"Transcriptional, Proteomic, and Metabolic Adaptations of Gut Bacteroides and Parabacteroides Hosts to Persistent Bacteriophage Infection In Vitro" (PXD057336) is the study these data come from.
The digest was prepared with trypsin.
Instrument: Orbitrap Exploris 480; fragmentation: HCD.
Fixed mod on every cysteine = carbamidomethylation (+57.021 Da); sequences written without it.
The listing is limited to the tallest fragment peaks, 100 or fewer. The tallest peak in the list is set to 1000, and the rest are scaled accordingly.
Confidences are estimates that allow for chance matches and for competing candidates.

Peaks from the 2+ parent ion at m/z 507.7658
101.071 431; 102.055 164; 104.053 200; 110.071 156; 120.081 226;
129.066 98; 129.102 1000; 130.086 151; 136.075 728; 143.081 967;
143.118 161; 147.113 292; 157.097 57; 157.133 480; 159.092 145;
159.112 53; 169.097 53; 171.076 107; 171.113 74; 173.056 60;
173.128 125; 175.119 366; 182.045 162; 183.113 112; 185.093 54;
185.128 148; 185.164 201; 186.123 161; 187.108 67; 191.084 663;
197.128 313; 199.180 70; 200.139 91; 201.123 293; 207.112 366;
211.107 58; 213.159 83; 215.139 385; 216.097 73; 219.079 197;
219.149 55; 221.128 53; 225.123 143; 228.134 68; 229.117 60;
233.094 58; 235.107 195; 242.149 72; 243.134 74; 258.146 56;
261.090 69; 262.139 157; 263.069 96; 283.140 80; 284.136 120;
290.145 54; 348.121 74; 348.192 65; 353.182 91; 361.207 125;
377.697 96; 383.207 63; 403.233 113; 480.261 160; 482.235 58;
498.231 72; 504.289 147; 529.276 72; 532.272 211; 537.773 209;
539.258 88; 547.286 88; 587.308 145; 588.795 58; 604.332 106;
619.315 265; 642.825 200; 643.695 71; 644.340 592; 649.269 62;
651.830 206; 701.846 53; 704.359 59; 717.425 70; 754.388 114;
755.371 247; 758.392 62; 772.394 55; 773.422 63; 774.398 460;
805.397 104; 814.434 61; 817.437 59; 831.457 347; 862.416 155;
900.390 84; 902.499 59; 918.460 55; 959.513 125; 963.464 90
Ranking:
1. EIQPWVDK, probability 99%
Chemical formula: C47H71N11O14
Monoisotopic mass: 1013.5182 Da
Matched intensity: 26%
Cleavages seen: 6 of 7
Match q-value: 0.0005
Precursor neutral mass: 1013.517 Da
Order taken from the database: E1-I2
Annotated peaks: 101.071 (immonium Q), 102.055 (a1), 129.102 (y1-H2O), 130.086 (y1-NH3), 147.113 (y1), 159.092 (immonium W), 215.139 (a2), 225.123 (b2-H2O), 243.134 (b2), 262.139 (y2), 353.182 (b3-H2O), 361.207 (y3), 377.697 (y6-H2O^2+), 529.276 (y4-H2O), 547.286 (y4), 644.340 (y5), 754.388 (y6-H2O), 755.371 (y6-NH3), 772.394 (y6)
Looks chimeric with: SMEVDGKEIEIDR [z=3] - 175.119 (y1), 219.079 (b2), 290.145 (y2), 348.121 (b3), 532.272 (y4), 774.398 (y6), 902.499 (y7), 959.513 (y8)